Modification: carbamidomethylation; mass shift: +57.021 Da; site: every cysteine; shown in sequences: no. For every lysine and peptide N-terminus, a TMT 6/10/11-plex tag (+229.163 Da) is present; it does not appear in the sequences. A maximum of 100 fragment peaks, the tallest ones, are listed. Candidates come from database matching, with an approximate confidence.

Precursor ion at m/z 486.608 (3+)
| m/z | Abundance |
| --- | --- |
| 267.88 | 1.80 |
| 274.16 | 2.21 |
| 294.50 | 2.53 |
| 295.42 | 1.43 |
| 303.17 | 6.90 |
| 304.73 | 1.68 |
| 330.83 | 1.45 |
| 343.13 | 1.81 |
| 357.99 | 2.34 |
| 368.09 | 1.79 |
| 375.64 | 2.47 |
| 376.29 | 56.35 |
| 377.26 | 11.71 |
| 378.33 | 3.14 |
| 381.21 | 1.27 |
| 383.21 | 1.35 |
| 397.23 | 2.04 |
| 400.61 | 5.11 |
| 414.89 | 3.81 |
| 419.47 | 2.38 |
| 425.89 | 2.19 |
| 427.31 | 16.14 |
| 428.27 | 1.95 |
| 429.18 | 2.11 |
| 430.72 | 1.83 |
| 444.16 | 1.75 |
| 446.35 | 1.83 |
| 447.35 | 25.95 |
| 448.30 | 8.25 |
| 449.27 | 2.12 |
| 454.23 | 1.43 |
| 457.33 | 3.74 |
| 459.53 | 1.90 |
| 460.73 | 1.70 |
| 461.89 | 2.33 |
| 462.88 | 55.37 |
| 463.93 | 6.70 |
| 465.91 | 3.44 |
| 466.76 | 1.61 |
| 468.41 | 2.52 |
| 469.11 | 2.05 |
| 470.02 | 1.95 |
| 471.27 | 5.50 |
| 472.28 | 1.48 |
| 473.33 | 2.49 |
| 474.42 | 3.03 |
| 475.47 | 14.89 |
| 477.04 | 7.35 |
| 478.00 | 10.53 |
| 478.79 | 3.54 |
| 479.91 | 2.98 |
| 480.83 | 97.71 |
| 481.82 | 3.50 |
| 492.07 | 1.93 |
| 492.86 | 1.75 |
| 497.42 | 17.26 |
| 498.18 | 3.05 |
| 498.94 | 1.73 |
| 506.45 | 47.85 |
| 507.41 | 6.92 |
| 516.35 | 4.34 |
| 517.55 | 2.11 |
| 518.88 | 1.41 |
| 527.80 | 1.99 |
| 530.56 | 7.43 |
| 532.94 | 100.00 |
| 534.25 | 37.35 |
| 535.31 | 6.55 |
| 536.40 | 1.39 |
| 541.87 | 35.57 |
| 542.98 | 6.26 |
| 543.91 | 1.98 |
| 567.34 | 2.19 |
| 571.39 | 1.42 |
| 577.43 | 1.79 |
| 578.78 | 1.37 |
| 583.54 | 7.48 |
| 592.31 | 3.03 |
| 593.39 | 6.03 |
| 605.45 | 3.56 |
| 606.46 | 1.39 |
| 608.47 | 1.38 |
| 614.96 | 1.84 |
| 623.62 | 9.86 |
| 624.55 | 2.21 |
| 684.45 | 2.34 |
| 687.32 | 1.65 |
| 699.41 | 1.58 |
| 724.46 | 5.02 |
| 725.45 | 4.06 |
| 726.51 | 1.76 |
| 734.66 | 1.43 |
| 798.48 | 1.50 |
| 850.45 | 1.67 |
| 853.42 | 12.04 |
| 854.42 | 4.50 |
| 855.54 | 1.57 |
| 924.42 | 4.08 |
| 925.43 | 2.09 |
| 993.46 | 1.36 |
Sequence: VTYMEASAK
Probability correct: 99%
Modifications: only the fixed ones | Chemical formula: C59[13C]8H110N12[15N]2O19S | Monoisotopic mass: 1456.8001 Da | Share of listed intensity explained: 71% | From protein: Ras-related protein R-Ras2 (RRAS2, P62070) | Residues: 151-159 | Neutral mass: 1456.802 Da | Residues whose order the peaks leave open: V1-Y3
Peak identities:
b8-H2O²⁺ 532.94
p-H2O³⁺ 480.83
y1 376.29
b6²⁺ 462.88
b7²⁺ 506.45
y3 534.25
b8²⁺ 541.87
y2 447.35
b7-H2O²⁺ 497.42
b5²⁺ 427.31
b5 853.42
y1+i 377.26
y2+i 448.30
y4²⁺ 303.17
y3+i 535.31
b3 593.39
b4 724.46
b5+i 854.42
y3-H2O 516.35
b6 924.42
y4 605.45
b6+i 925.43
y4+i 606.46

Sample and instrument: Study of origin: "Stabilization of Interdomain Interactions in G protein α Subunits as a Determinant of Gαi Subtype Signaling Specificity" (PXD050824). Sampled organism(s): Homo sapiens. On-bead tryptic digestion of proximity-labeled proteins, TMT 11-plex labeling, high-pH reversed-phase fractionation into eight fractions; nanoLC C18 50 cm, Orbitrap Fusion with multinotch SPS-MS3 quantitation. Peptides were generated by digestion with trypsin. Spectra were acquired by CID fragmentation; the instrument was Orbitrap Fusion. Low-resolution MS/MS; allow 0.5 m/z on fragment masses.